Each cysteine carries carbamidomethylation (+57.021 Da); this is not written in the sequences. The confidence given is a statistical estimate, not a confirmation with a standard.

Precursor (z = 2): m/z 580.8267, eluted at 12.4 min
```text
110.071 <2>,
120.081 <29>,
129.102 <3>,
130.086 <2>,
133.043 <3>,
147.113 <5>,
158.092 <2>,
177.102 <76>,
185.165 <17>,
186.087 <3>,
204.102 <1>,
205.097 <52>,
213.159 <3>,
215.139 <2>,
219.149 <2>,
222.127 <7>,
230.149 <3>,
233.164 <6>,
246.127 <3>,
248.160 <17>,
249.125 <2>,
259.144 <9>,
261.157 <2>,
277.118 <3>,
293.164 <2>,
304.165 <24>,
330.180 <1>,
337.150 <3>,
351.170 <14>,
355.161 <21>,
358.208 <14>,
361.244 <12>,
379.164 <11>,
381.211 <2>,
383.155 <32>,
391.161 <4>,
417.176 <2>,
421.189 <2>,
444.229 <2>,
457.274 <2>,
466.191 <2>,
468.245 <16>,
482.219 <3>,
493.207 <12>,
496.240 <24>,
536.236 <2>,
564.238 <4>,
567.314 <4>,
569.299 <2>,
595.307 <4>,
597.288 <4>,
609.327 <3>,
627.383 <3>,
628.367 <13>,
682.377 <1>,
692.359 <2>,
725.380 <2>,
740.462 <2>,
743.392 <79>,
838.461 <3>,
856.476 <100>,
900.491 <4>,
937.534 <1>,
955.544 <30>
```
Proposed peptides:
#1 FLCIGLVPNK	high
Modified residues: only the fixed ones; Elemental formula: C54H89N13O13S; Monoisotopic mass: 1159.6424 Da; Mass error: -3.0 ppm; Explained intensity: 11%; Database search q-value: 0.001; Precursor neutral mass: 1159.639 Da
Matched peaks: 147.113 y1 | 358.208 y3 | 457.274 y4 | 627.383 y6 | 740.462 y7 | 261.157 b2 | 421.189 b3 | 900.491 b8 | 129.102 y1-H2O | 130.086 y1-NH3 | 233.164 a2 | 120.081 imm(F) | 133.043 imm(C(cam))

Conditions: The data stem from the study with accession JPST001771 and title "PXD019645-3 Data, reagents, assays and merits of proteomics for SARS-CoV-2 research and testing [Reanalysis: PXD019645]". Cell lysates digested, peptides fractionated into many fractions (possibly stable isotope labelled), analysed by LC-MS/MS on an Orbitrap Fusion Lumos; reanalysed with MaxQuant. Experimental condition: material: cells. Digestion enzyme: trypsin. Instrument = Orbitrap Fusion Lumos.